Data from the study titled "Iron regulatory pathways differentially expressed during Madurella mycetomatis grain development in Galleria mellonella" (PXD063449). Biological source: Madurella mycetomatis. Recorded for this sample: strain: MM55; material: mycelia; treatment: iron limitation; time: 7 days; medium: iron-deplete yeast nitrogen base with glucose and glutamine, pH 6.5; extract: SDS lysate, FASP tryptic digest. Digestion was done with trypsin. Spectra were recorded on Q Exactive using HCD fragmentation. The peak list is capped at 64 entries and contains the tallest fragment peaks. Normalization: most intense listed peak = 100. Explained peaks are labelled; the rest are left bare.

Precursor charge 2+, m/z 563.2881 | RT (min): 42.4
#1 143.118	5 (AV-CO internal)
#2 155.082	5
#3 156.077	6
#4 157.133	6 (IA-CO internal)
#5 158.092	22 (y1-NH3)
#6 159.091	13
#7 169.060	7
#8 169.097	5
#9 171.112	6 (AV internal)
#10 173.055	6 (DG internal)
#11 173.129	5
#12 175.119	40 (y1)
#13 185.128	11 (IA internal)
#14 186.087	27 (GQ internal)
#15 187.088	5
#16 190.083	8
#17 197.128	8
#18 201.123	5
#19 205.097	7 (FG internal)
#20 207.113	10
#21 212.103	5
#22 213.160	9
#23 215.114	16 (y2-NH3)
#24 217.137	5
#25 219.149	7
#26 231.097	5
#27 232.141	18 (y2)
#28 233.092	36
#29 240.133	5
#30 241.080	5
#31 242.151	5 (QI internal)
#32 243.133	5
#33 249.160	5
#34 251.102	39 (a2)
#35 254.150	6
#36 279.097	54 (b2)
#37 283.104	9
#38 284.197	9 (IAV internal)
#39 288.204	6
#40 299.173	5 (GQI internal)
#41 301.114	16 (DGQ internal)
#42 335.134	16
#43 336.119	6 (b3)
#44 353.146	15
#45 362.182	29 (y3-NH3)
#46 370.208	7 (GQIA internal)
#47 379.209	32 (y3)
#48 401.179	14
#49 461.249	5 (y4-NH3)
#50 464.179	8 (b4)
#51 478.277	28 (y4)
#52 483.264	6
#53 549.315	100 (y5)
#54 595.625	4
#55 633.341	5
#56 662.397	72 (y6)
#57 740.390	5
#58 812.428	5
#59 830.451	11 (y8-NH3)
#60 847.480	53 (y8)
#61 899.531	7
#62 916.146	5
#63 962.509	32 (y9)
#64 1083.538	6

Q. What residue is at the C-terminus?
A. Arginine, i.e. R.

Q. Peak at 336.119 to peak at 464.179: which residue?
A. The gap is 128.060, which matches glutamine (Q), residue mass 128.059.

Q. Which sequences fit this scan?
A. YDGQIAVFGR
Chance of being right: 0.99

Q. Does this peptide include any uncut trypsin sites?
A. Count: 0.

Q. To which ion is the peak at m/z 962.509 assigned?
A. m/z 962.509 is y9: the last 9 residues (DGQIAVFGR), charge 1+.

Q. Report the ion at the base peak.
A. mz=549.315; ion=y5; description=the last 5 residues (AVFGR), charge 1+